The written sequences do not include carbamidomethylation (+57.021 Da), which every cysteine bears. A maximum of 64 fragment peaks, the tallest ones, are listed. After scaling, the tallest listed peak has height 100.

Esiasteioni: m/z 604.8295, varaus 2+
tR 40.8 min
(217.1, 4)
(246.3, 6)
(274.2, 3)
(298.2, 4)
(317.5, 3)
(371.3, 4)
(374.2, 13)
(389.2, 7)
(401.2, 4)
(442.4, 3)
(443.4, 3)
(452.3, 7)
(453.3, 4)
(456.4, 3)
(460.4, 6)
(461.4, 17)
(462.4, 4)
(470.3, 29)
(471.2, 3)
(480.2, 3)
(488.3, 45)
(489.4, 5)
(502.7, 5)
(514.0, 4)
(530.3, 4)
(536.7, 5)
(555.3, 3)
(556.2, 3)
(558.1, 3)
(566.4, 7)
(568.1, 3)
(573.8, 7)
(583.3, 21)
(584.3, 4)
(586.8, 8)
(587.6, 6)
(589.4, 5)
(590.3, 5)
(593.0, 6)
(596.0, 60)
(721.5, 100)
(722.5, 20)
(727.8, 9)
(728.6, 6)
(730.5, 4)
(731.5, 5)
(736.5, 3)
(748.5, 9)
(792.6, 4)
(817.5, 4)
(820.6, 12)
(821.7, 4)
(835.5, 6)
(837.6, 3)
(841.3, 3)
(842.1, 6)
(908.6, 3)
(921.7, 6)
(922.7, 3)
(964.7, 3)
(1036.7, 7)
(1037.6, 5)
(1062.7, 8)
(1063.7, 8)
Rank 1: ATDTVLFSGAVK, probability 99%
Mods: none
Elemental formula: C54H89N13O18
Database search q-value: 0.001
Species: Acanthamoeba castellanii
Observed mass: 1207.644 Da
Cleavage: one end was not made by the enzyme
Order not fixed by the main ion series: A1-T2, L6-F7, G9-A10
Annotation:
721.5	y7
596.0	precursor-H2O++
488.3	b5
470.3	b5-H2O
583.3	b6-H2O
722.5	y7 iso1
461.4	y5
374.2	y4
820.6	y8
748.5	b7
1062.7	b11
389.2	b4
1036.7	y10
246.3	y2
835.5	b8
921.7	y9
489.4	b5 iso1
1037.6	y10 iso1
584.3	b6-H2O iso1
817.5	b8-H2O
462.4	y5 iso1
821.7	y8 iso1
730.5	b7-H2O
922.7	y9 iso1
471.2	b5-H2O iso1

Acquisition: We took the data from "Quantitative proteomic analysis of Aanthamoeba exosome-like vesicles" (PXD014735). The sample under study is from Acanthamoeba castellanii. Sample conditions: strain: ATCC 30010; material: extracellular vesicles from culture supernatant; medium: PYG medium (proteose peptone yeast extract glucose); extract: exosome-like vesicle protein, trypsin digest, desalted. Protein digestion was performed with trypsin. Setup: LTQ Orbitrap, CID. Expect fragment mass errors of up to 0.5 m/z.